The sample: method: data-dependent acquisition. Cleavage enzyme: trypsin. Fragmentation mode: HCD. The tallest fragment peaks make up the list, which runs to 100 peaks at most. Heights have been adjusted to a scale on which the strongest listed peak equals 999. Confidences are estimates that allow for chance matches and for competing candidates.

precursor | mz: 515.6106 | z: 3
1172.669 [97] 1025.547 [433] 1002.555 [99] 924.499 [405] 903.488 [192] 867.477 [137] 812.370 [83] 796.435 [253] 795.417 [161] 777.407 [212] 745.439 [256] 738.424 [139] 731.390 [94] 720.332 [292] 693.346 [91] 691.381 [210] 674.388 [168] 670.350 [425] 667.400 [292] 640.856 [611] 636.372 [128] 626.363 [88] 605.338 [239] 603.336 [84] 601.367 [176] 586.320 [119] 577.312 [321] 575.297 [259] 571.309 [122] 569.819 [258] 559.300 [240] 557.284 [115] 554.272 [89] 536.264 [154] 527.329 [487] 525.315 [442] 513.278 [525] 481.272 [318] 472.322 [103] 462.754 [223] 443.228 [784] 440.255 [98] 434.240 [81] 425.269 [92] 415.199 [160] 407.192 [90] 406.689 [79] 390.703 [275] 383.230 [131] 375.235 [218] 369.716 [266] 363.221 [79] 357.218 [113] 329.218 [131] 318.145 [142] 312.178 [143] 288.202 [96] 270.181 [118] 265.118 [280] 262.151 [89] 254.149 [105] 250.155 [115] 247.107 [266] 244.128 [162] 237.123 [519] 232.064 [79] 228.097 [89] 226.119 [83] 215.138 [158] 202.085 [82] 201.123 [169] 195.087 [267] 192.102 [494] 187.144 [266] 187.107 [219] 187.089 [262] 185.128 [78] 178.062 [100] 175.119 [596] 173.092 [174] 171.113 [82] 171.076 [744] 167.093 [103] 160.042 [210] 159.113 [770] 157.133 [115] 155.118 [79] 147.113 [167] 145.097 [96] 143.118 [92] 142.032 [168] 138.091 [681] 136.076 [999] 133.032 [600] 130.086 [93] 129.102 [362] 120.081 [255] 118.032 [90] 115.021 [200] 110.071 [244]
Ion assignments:
110.071	Imm-H
136.076	Imm-Y
175.119	y1
226.119	internal TAA-H2O
237.123	a2
244.128	internal TAA
247.107	b2-H2O
265.118	b2
312.178	y2
318.145	b3-H2O
407.192	b4
434.240	y7²⁺
443.228	internal AEGK[Carbamidomethyl]
462.754	y8²⁺
513.278	y9²⁺
569.819	y10²⁺
605.338	y11²⁺
640.856	y12²⁺
667.400	y5
691.381	y13²⁺
796.435	y6
867.477	y7
924.499	y8
1025.547	y9
Rank 1: YTAAITGAEGK[Carbamidomethyl]IHR [likely, 70%]